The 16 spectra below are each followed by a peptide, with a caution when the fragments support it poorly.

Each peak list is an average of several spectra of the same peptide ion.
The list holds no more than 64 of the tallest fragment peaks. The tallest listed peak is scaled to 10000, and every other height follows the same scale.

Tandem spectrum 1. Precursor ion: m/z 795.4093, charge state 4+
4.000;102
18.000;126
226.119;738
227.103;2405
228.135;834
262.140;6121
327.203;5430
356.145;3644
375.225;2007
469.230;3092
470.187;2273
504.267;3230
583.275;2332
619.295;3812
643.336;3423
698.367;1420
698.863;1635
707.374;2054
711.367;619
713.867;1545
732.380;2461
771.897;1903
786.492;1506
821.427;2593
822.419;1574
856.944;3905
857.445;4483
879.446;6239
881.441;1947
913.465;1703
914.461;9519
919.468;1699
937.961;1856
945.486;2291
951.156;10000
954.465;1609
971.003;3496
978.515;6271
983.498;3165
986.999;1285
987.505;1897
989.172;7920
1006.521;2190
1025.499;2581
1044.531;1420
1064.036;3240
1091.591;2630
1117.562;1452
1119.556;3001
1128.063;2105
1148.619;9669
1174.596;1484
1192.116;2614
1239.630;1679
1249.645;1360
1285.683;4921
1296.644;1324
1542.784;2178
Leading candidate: LVN[Deamidated]PEELKQDAIDAVEQHGIVFIDEIDK - firm, 99%
Calculated monoisotopic mass: 3177.6081 Da
Ion assignments:
| m/z | ion |
|---|---|
| 951.156 | y25+++ |
| 1148.619 | y10+ |
| 914.461 | y16++ |
| 978.515 | y8+ |
| 879.446 | y7+ |
| 262.140 | y2+ |
| 1285.683 | y11+ |
| 857.445 | y15++ isotope |
| 856.944 | y15++ |
| 619.295 | y5+ |
| 356.145 | internal-PEE |
| 971.003 | y17++ |
| 643.336 | y11++ |
| 1064.036 | y19++ |
| 504.267 | y4+ |
| 469.230 | internal-PEEL |
| 1119.556 | y20-NH3++ |
| 1091.591 | y9+ |
| 1192.116 | y21++ |
| 821.427 | y14++ |
| 732.380 | y6+ |
| 227.103 | internal-PE |
| 1006.521 | y18++ |
| 1542.784 | y13+ |
| 1128.063 | y20++ |
| 707.374 | y12++ |
| 375.225 | y3+ |
| 771.897 | y13++ |
| 698.863 | y12-NH3++ |
| 698.367 | y12-H2O++ |

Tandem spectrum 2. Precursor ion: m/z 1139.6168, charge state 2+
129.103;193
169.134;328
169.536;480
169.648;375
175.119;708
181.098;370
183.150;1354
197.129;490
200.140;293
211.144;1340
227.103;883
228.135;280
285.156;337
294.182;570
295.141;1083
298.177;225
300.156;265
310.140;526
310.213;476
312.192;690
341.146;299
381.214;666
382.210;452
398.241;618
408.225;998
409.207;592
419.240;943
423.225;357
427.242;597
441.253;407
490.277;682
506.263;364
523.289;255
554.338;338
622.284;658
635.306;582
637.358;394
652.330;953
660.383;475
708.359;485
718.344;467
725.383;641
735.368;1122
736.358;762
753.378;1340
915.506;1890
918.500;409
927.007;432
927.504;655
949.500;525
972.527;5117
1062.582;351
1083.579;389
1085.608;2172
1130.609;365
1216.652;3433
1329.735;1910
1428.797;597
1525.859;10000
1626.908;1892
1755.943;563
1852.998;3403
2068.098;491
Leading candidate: LPTNPETPVIMIGPGTGIAPFR - firm, 99%
Calculated monoisotopic mass: 2277.2191 Da
Ion assignments:
| m/z | ion |
|---|---|
| 1525.859 | y15+ |
| 972.527 | y10+ |
| 1216.652 | y12+ |
| 1852.998 | y18+ |
| 1085.608 | y11+ |
| 1329.735 | y13+ |
| 1626.908 | y16+ |
| 915.506 | y9+ |
| 183.150 | a2+ |
| 211.144 | b2+ |
| 753.378 | b7+ |
| 735.368 | b7-H2O+ |
| 408.225 | b4-H2O+ |
| 652.330 | b6+ |
| 419.240 | y3+ |
| 227.103 | internal-PE |
| 736.358 | b7-NH3+ |
| 175.119 | y1+ |
| 312.192 | b3+ |
| 490.277 | y4+ |
| 927.504 | y18++ isotope |
| 725.383 | a7+ |
| 1428.797 | y14+ |
| 409.207 | b4-NH3+ |
| 635.306 | b6-NH3+ |
| 294.182 | b3-H2O+ |
| 1755.943 | y17+ |
| 949.500 | b9+ |
| 2068.098 | y20+ |
| 197.129 | internal-PV |
| 310.213 | internal-PVI |
| 660.383 | y6+ |
| 927.007 | y18++ |
| 441.253 | internal-PVIM |
| 637.358 | internal-PETPVI |
| 1130.609 | prec-H2O++ |
| 506.263 | b5-NH3+ |
| 1062.582 | b10+ |
| 554.338 | internal-PVIMI |
| 169.134 | internal-PV-CO |
| 341.146 | internal-NPE |
| 523.289 | b5+ |
| 298.177 | internal-TPV |

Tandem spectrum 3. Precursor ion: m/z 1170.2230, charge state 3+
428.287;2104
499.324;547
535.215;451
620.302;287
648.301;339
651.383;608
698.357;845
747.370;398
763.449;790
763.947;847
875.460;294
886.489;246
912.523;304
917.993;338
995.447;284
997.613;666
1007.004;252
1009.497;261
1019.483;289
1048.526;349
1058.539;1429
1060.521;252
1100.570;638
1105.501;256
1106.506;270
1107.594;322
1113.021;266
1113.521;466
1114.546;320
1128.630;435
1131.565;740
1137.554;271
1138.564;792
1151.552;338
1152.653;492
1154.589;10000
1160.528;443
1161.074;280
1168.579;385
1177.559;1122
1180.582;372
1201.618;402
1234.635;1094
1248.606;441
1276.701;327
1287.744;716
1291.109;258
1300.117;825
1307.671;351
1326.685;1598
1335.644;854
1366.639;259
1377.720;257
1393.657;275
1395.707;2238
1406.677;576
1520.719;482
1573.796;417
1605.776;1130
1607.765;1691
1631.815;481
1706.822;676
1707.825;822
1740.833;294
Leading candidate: M[Oxidation]FVKGAN[Deamidated]FDKYAGQDIVSNASC[Carbamidomethyl]TTNC[Carbamidomethyl]LAPLAK - good, 90%
Calculated monoisotopic mass: 3507.6473 Da
Ion assignments:
| m/z | ion |
|---|---|
| 428.287 | y4+ |
| 1607.765 | y15+ |
| 1177.559 | y22++ |
| 1335.644 | y12+ |
| 1707.825 | y16+ isotope |
| 1706.822 | y16+ |
| 1406.677 | y13+ |
| 499.324 | y5+ |
| 1520.719 | y14+ |
| 1248.606 | y11+ |
| 886.489 | y8+ |

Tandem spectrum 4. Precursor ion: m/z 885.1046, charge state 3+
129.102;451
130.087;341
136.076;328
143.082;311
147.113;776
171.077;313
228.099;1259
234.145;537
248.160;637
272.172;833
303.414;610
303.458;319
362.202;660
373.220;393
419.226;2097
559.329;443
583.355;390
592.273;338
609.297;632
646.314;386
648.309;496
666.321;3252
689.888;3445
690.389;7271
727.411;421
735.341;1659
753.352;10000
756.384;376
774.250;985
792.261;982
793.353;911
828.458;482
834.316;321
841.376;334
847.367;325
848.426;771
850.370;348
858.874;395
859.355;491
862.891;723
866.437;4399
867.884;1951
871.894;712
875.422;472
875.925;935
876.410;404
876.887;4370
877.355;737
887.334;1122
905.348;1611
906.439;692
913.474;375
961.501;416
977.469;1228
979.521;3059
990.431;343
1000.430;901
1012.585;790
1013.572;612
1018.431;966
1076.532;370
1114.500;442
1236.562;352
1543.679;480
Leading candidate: M[Oxidation]GKIIGIDLGTTNSC[Carbamidomethyl]VAIM[Oxidation]DGTTPR - good, 90%
Calculated monoisotopic mass: 2652.2921 Da
Ion assignments:
| m/z | ion |
|---|---|
| 977.469 | y9+ |
| 793.353 | y7+ |
| 272.172 | y2+ |
| 906.439 | y8+ |
| 559.329 | b5+ |
| 373.220 | y3+ |
| 646.314 | y6+ |
| 913.474 | y9-CH4SO+ |
| 1076.532 | y10+ |
| 1236.562 | y11+ |

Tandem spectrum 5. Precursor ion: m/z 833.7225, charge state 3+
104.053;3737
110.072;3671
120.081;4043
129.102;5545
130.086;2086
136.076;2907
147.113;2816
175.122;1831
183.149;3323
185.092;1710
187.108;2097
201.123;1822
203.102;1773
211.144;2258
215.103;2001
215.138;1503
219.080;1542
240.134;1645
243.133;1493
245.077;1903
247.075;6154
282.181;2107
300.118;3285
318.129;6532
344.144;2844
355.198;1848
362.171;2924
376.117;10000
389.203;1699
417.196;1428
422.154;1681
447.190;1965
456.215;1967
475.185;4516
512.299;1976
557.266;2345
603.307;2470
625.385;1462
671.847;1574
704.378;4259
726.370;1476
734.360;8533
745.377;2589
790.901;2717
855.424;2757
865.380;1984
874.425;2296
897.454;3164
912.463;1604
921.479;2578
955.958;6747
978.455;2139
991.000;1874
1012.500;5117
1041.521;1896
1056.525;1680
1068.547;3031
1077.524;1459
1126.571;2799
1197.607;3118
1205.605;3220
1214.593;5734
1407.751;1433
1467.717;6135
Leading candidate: MDEVIYEEFKGTGN[Deamidated]MELHLSR - good, 90%
Calculated monoisotopic mass: 2498.1458 Da
Ion assignments:
| m/z | ion |
|---|---|
| 376.117 | b3+ |
| 247.075 | b2+ |
| 475.185 | b4+ |
| 120.081 | Imm-F |
| 104.053 | Imm-M |
| 110.072 | Imm-H |
| 1197.607 | y11-H2O+ |
| 136.076 | Imm-Y |
| 344.144 | internal-DEV |
| 512.299 | y4+ |
| 447.190 | a4+ |
| 175.122 | y1+ |
| 422.154 | internal-YEE |
| 219.080 | a2+ |
| 625.385 | y5+ |

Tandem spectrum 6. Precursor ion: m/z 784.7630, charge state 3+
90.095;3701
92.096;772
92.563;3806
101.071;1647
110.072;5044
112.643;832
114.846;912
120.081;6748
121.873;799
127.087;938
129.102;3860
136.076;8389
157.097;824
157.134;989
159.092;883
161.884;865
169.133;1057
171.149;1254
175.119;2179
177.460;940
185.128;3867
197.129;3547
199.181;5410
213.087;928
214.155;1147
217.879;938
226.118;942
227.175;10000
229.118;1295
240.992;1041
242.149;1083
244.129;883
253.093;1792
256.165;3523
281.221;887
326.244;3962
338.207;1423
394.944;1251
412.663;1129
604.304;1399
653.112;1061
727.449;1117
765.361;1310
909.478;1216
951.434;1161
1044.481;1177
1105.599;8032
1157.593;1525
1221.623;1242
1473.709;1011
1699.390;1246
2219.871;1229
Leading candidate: LLVVIGPCSIHDPVAAKEYATR - tentative, 60%
Ion assignments:
| m/z | ion |
|---|---|
| 227.175 | b2+ |
| 136.076 | Imm-Y |
| 1105.599 | y10+ |
| 199.181 | a2+ |
| 110.072 | Imm-H |
| 326.244 | b3+ |
| 175.119 | y1+ |
| 909.478 | y8+ |
| 242.149 | internal-VAA |

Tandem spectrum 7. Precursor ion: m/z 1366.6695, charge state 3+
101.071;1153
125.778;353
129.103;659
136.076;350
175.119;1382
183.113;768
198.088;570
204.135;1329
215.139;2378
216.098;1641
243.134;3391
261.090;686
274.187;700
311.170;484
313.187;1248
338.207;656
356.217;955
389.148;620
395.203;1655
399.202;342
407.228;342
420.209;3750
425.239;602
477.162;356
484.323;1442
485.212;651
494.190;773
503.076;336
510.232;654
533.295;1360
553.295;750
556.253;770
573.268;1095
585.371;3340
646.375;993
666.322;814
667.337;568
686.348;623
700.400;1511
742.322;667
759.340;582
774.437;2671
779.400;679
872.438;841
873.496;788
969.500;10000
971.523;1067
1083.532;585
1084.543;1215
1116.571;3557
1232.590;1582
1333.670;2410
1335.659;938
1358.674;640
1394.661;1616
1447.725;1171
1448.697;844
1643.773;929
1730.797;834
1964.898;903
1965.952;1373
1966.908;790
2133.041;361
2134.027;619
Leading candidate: LYATGTTGNLISRATGM[Oxidation]NVN[Deamidated]AMLSGPMGGDQQVGALISEGK - tentative, 60% or LYATGTTGNLISRATGM[Oxidation]N[Deamidated]VNAMLSGPMGGDQQVGALISEGK - speculative, 10% or LYATGTTGN[Deamidated]LISRATGMNVNAM[Oxidation]LSGPMGGDQQVGALISEGK - speculative, 5% or LYATGTTGN[Deamidated]LISRATGM[Oxidation]NVNAMLSGPMGGDQQVGALISEGK - speculative, 5%
The site of the modification is ambiguous.
Ion assignments for the first candidate:
| m/z | ion |
|---|---|
| 969.500 | b19++ |
| 420.209 | y4+ |
| 774.437 | y8+ |
| 700.400 | y7-NH3+ |
| 533.295 | y5+ |
| 204.135 | y2+ |
| 101.071 | Imm-Q |
| 646.375 | y6+ |
| 1643.773 | y17+ |
| 1730.797 | y18+ |
| 873.496 | y9+ |
| 129.103 | y1-H2O+ |
| 1358.674 | y14+ |
| 136.076 | Imm-Y |

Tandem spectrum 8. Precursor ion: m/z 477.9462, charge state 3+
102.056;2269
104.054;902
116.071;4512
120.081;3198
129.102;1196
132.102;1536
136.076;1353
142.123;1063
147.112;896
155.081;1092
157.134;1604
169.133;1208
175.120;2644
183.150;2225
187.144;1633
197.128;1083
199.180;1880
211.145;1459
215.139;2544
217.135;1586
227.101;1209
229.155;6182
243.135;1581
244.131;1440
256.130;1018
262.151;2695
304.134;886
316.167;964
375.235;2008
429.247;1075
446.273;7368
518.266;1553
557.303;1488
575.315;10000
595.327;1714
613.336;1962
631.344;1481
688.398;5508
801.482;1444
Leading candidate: LTTAMLLIEALSR - firm, 99%
Calculated monoisotopic mass: 1430.8167 Da
Ion assignments:
| m/z | ion |
|---|---|
| 575.315 | y5+ |
| 446.273 | y4+ |
| 688.398 | y6+ |
| 262.151 | y2+ |
| 175.120 | y1+ |
| 215.139 | b2+ |
| 102.056 | Imm-E |
| 375.235 | y3+ |
| 613.336 | b6-H2O+ |
| 187.144 | a2+ |
| 243.135 | internal-IE |
| 518.266 | b5+ |
| 557.303 | y5-H2O+ |
| 631.344 | b6+ |
| 801.482 | y7+ |
| 197.128 | b2-H2O+ |
| 429.247 | y4-NH3+ |
| 316.167 | internal-AML |
| 104.054 | Imm-M |
| 304.134 | internal-TAM |

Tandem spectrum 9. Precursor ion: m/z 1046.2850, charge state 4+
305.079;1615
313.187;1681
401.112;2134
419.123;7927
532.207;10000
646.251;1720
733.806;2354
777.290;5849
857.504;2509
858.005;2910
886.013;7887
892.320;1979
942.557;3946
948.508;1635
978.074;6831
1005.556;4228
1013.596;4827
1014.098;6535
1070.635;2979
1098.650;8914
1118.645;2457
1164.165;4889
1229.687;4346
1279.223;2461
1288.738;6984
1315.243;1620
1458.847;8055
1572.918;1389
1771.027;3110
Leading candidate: [Acetyl]-MEN[Deamidated]LN[Deamidated]MDLLYMAAAVMMGLAAIGAAIGIGILGGKFLEGAAR - good, 90%
Calculated monoisotopic mass: 4181.1107 Da
Ion assignments:
| m/z | ion |
|---|---|
| 1098.650 | y24++ |
| 1458.847 | y15+ |
| 886.013 | y19++ |
| 1288.738 | y13+ |
| 978.074 | y21++ |
| 1014.098 | y22++ isotope |
| 777.290 | b6+ |
| 1164.165 | y25++ |
| 1013.596 | y22++ |
| 1229.687 | y26++ |
| 1005.556 | y10+ |
| 942.557 | y20++ |
| 1771.027 | y19+ |
| 858.005 | y18++ isotope |
| 857.504 | y18++ |
| 1279.223 | y27++ |
| 1118.645 | y11+ |
| 892.320 | b7+ |
| 646.251 | b5+ |
| 313.187 | internal-AAAV |

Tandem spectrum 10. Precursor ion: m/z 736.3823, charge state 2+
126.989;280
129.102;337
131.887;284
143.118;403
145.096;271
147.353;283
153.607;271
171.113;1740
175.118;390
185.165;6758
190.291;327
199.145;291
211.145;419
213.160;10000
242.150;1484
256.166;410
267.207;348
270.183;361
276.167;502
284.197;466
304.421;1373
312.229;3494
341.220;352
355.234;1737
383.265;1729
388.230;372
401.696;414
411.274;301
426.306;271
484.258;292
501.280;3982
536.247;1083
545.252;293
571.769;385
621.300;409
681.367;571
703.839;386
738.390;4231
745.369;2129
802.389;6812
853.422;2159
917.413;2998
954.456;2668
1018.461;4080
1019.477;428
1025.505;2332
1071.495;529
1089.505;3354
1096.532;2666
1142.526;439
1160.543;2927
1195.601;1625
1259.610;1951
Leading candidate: LVVAATDGPM[Oxidation]PQTR - firm, 99%
Calculated monoisotopic mass: 1470.7501 Da
Ion assignments:
| m/z | ion |
|---|---|
| 213.160 | b2+ |
| 802.389 | y7+ |
| 185.165 | a2+ |
| 738.390 | y7-CH4SO+ |
| 1018.461 | y9+ |
| 501.280 | y4+ |
| 312.229 | b3+ |
| 1089.505 | y10+ |
| 917.413 | y8+ |
| 1160.543 | y11+ |
| 954.456 | y9-CH4SO+ |
| 1096.532 | y11-CH4SO+ |
| 1025.505 | y10-CH4SO+ |
| 853.422 | y8-CH4SO+ |
| 745.369 | y6+ |
| 1259.610 | y12+ |
| 171.113 | internal-VA |
| 383.265 | b4+ |
| 1195.601 | y12-CH4SO+ |
| 242.150 | internal-VAA |
| 536.247 | y10-H2O++ |
| 681.367 | y6-CH4SO+ |
| 1071.495 | y10-H2O+ |
| 276.167 | y2+ |
| 1142.526 | y11-H2O+ |
| 1019.477 | y9+ isotope |
| 401.696 | y7++ |
| 621.300 | y12-H2O++ |
| 143.118 | internal-VA-CO |
| 175.118 | y1+ |
| 571.769 | y11-H2O++ |
| 270.183 | internal-VVA |
| 341.220 | internal-VVAA |
| 545.252 | y10++ |
| 484.258 | y4-NH3+ |
| 199.145 | internal-VV |

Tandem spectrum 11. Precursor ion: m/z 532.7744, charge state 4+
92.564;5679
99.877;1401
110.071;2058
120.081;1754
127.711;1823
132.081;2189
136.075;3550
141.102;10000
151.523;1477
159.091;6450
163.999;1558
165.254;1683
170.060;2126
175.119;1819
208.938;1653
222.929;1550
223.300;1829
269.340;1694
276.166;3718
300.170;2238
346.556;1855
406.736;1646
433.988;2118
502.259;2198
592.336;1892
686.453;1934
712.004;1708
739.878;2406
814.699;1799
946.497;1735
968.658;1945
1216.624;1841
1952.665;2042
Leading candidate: LWVNPDCGLKTRGWPETR - tentative, 60%
Ion assignments:
| m/z | ion |
|---|---|
| 159.091 | Imm-W |
| 276.166 | y2+ |
| 300.170 | b2+ |
| 502.259 | y4+ |
| 592.336 | b5-H2O+ |
| 175.119 | y1+ |

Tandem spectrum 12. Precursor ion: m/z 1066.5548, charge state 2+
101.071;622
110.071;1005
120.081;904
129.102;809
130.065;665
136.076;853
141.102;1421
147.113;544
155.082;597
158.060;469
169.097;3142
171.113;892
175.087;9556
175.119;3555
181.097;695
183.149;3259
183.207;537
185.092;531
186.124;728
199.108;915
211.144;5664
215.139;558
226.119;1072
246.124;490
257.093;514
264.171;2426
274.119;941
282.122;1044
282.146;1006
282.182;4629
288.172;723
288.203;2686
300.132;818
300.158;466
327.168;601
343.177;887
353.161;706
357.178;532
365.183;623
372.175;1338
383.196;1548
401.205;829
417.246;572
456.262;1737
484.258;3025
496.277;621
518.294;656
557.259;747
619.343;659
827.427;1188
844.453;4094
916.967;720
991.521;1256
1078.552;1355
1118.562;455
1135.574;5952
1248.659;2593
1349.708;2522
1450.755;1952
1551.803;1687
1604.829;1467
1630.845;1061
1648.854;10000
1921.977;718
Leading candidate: LPAW[Oxidation]PTTTIGSFPQTTEIR - firm, 99%
Calculated monoisotopic mass: 2131.0950 Da
Ion assignments:
| m/z | ion |
|---|---|
| 1648.854 | y15+ |
| 1135.574 | y10+ |
| 211.144 | b2+ |
| 282.182 | b3+ |
| 844.453 | y7+ |
| 175.119 | y1+ |
| 183.149 | a2+ |
| 169.097 | internal-PA |
| 484.258 | b4+ |
| 288.203 | y2+ |
| 1248.659 | y11+ |
| 1349.708 | y12+ |
| 264.171 | b3-H2O+ |
| 1450.755 | y13+ |
| 456.262 | a4+ |
| 1551.803 | y14+ |
| 141.102 | internal-PA-CO |
| 1078.552 | y9+ |
| 991.521 | y8+ |
| 827.427 | y7-NH3+ |
| 226.119 | internal-PQ |
| 1630.845 | y15-H2O+ |
| 282.146 | internal-PTT-H2O |
| 274.119 | internal-AW[Oxidation] |
| 199.108 | internal-PT |
| 120.081 | Imm-F |
| 171.113 | internal-IG |
| 401.205 | internal-PTTT |
| 300.132 | internal-W[Oxidation]P |
| 557.259 | internal-PQTTE |
| 916.967 | y16-H2O++ |
| 1921.977 | y17+ |
| 181.097 | internal-PT-H2O |
| 619.343 | y5+ |
| 518.294 | y4+ |
| 101.071 | Imm-Q |
| 327.168 | internal-PQT |
| 417.246 | y3+ |
| 215.139 | internal-TI |
| 246.124 | internal-AW[Oxidation]-CO |
| 300.158 | internal-PTT |

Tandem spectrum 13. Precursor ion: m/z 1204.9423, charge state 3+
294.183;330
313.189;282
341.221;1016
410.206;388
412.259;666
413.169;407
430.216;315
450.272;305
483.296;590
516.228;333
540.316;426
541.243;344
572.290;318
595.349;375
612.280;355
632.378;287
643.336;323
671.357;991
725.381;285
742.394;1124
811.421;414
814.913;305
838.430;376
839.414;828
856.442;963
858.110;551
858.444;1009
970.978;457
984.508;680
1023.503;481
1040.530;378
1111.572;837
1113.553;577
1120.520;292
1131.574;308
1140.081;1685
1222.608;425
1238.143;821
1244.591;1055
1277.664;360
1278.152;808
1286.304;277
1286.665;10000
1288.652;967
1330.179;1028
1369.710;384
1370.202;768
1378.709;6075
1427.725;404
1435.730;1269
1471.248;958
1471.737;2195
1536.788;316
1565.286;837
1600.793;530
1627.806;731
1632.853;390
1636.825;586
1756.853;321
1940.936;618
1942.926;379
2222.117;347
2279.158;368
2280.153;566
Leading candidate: LQVAAGMANPSPPVGPALGQQGVNIMEFC[Carbamidomethyl]KAFNAK - good, 90%
Calculated monoisotopic mass: 3611.8051 Da
Ion assignments:
| m/z | ion |
|---|---|
| 1471.737 | y28++ |
| 742.394 | b8+ |
| 341.221 | b3+ |
| 671.357 | b7+ |
| 856.442 | b9+ |
| 839.414 | b9-NH3+ |
| 1278.152 | y24-H2O++ |
| 1370.202 | y26-H2O++ |
| 1627.806 | y32-H2O++ |
| 412.259 | b4+ |
| 483.296 | b5+ |
| 1636.825 | y32++ |
| 2280.153 | y21+ |
| 1023.503 | b11-NH3+ |
| 540.316 | b6+ |
| 1427.725 | y27-NH3++ |
| 1040.530 | b11+ |
| 838.430 | y7+ |
| 294.183 | internal-PPV |
| 1756.853 | y15+ |
| 1131.574 | y21-H2O++ |
| 814.913 | y14++ |
| 725.381 | b8-NH3+ |

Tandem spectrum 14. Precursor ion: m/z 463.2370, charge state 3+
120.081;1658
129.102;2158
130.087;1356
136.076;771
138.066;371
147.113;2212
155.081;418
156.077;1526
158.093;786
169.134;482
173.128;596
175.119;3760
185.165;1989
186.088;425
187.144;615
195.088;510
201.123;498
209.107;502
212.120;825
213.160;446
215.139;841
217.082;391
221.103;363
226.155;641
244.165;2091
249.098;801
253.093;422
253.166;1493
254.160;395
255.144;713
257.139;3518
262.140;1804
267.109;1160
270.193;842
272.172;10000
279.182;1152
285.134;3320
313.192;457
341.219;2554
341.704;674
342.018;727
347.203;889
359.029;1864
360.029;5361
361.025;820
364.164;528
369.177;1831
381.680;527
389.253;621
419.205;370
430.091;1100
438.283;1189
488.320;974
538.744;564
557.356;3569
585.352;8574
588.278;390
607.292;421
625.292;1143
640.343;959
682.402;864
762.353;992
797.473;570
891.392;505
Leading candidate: LVVGQEHYDTAR - good, 90%
Calculated monoisotopic mass: 1386.6892 Da
Ion assignments:
| m/z | ion |
|---|---|
| 175.119 | y1+ |
| 185.165 | a2+ |
| 625.292 | y5+ |
| 762.353 | y6+ |
| 347.203 | y3+ |
| 158.093 | y1-NH3+ |
| 136.076 | Imm-Y |
| 538.744 | y9++ |
| 381.680 | y6++ |
| 891.392 | y7+ |
| 213.160 | b2+ |
| 607.292 | b11++ |
| 588.278 | y10++ |

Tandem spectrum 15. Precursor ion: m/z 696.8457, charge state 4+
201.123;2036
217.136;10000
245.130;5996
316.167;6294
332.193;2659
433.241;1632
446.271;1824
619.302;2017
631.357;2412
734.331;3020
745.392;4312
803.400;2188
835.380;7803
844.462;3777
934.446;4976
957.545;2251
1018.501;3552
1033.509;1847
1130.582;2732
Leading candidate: MIAVTTTSGTGSEVTPFAVVTDDATGQK - good, 90%
Calculated monoisotopic mass: 2783.3535 Da
Ion assignments:
| m/z | ion |
|---|---|
| 217.136 | a2+ |
| 835.380 | y8+ |
| 316.167 | b3+ |
| 245.130 | b2+ |
| 934.446 | y9+ |
| 734.331 | y7+ |
| 332.193 | y3+ |
| 201.123 | internal-VT |
| 619.302 | y6+ |
| 1033.509 | y10+ |
| 433.241 | y4+ |

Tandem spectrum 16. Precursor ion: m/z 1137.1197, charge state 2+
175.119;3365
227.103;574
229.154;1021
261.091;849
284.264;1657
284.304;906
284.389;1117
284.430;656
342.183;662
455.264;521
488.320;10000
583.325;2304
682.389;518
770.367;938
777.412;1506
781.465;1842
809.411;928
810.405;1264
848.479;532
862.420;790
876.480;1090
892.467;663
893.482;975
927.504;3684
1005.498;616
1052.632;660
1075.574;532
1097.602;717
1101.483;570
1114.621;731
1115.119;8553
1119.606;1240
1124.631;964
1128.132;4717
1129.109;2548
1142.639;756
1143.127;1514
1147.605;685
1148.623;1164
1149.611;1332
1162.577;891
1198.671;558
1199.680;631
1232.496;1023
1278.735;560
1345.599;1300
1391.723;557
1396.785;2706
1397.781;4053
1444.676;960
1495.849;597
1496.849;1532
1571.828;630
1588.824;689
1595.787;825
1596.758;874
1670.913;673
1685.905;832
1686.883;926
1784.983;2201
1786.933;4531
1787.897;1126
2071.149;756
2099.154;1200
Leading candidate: LTGMAFRVPTPN[Deamidated]VSVVDLTVR - good, 90%
Calculated monoisotopic mass: 2272.2249 Da
Ion assignments:
| m/z | ion |
|---|---|
| 488.320 | y4+ |
| 1128.132 | prec-H2O++ |
| 1397.781 | y13+ |
| 927.504 | y17-NH3++ |
| 175.119 | y1+ |
| 1496.849 | y14+ |
| 777.412 | b7+ |
| 2099.154 | b20+ |
| 876.480 | b8+ |
| 893.482 | b17++ |
| 2071.149 | a20+ |
| 1670.913 | b16+ |
| 1199.680 | y11+ |
| 1571.828 | b15+ |
| 848.479 | a8+ |

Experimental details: The sample was sourced from Escherichia coli. Fragment ions were generated by HCD.